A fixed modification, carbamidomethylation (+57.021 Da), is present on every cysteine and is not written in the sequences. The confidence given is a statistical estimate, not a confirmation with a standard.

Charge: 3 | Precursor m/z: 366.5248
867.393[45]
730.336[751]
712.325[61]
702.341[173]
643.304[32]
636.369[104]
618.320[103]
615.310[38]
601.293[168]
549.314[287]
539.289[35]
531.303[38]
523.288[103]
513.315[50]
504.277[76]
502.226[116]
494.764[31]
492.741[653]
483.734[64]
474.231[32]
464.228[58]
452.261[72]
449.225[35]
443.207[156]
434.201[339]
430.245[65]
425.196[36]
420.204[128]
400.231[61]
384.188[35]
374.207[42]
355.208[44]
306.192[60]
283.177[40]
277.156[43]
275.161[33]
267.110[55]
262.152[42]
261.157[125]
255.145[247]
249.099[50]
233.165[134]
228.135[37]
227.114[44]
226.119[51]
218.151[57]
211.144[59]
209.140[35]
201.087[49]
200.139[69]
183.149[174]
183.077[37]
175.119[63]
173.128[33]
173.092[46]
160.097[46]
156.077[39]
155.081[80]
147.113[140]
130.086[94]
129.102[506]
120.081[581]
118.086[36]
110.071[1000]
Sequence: LSREEVEHV, probability 0.65; alternatively ISREEVEHV, probability 0.35
The sequence fits with Ile and with Leu.
Measured neutral mass: 1096.553 Da
Peak annotations (best match):
ion	m/z
H immonium	110.071
y1+	118.086
a2+	173.128
y2+	255.145
y3+	384.188
y7++	449.225
y8-H2O++	483.734
y8++	492.741
int SREE	502.226
b5+	615.310

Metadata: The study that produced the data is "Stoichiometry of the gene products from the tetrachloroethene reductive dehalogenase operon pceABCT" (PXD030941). The sample under study is from Dehalobacter restrictus. Digestion: trypsin. Fragmentation was carried out by HCD, with Orbitrap Exploris 480 as the instrument.